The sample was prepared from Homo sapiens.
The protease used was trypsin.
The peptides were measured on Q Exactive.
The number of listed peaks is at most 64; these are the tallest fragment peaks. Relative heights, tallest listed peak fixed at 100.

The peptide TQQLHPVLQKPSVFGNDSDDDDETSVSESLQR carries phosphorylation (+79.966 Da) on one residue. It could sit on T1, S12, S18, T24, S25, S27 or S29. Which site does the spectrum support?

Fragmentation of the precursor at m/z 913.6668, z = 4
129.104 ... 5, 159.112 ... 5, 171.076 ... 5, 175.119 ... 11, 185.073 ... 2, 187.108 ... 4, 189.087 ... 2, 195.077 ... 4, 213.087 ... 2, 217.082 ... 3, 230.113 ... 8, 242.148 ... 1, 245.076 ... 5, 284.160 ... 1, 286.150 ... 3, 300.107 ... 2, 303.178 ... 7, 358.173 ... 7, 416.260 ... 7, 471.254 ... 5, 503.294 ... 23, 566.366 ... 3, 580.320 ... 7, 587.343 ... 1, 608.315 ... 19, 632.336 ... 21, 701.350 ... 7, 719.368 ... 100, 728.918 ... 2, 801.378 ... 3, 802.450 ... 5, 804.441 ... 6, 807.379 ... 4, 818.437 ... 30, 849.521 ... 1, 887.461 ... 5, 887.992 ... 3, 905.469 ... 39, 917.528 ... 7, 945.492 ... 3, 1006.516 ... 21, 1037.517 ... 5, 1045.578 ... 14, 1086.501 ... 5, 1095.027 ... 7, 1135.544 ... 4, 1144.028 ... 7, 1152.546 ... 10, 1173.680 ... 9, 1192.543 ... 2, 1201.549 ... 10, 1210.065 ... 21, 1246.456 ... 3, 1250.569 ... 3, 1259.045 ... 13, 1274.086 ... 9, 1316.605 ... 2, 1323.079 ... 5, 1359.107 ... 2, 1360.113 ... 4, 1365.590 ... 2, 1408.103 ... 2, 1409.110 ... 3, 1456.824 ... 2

Assigned site S18: TQQLHPVLQKPSVFGNDS[+79.9663]DDDDETSVSESLQR. The fragment evidence, b14^2 at 802.450, b16^2 at 887.992 and b17^2 at 945.492, agrees with S18 but not with S12. S18 accounts for y9 at 1006.516, b21^2 at 1201.549 and b22^2 at 1259.045, which T24 cannot do. Putting the modification on S18 matches y8 at 905.469, y9 at 1006.516 and b22^2 at 1259.045; putting it on S25 does not.

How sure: confident, 99%
Explained peaks: 159.112 -> int(SV-CO); 171.076 -> int(TS-H2O); 175.119 -> y1; 187.108 -> int(SV); 189.087 -> int(TS); 213.087 -> b2-NH3; 217.082 -> int(SE); 230.113 -> b2; 242.148 -> int(QL); 245.076 -> int(DE); 284.160 -> int(PSV); 286.150 -> y2-NH3; 303.178 -> y2; 358.173 -> b3; 416.260 -> y3; 471.254 -> b4; 503.294 -> y4; 566.366 -> int(PVLQK); 580.320 -> a5; 587.343 -> b10^2; 608.315 -> b5; 632.336 -> y5; 701.350 -> y6-H2O; 719.368 -> y6; 728.918 -> b13^2; 802.450 -> b14^2; 804.441 -> b7; 818.437 -> y7; 887.461 -> y8-H2O; 887.992 -> b16^2; 905.469 -> y8; 917.528 -> b8; 945.492 -> b17^2; 1006.516 -> y9; 1037.517 -> b19-H3PO4^2; 1045.578 -> b9; 1086.501 -> b19^2; 1095.027 -> b20-H3PO4^2; 1135.544 -> y10; 1144.028 -> b20^2; 1152.546 -> b21-H3PO4^2; 1173.680 -> b10; 1192.543 -> b21-H2O^2; 1201.549 -> b21^2; 1210.065 -> b22-H3PO4^2; 1250.569 -> y11; 1259.045 -> b22^2; 1365.590 -> y12; 1409.110 -> b25-NH3^2; 1456.824 -> b13